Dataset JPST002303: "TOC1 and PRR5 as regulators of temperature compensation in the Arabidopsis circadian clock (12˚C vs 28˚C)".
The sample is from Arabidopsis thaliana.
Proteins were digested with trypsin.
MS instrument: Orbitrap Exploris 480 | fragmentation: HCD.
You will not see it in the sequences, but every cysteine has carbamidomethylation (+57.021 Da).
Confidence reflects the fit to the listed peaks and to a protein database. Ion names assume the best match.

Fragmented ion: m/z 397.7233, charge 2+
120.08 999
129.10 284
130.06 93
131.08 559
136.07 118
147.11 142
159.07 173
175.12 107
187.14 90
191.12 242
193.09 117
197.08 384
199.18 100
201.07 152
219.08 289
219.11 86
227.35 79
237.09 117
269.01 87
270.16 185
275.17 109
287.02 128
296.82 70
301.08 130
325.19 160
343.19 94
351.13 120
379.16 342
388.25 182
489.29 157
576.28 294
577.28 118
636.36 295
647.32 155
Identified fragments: 120.08: imm(F); 131.08: a2; 636.36: y6; 129.10: y1-H2O; 388.25: y4; 159.07: b2; 489.29: y5; 147.11: y1; 275.17: y3; 343.19: internal TLGA
Match: SAFTLGAK
Confidence: good
Modified residues: none | Molecular formula: C36H59N9O11 | Mass error: -1.7 ppm | Cleavages seen: 5 of 7 | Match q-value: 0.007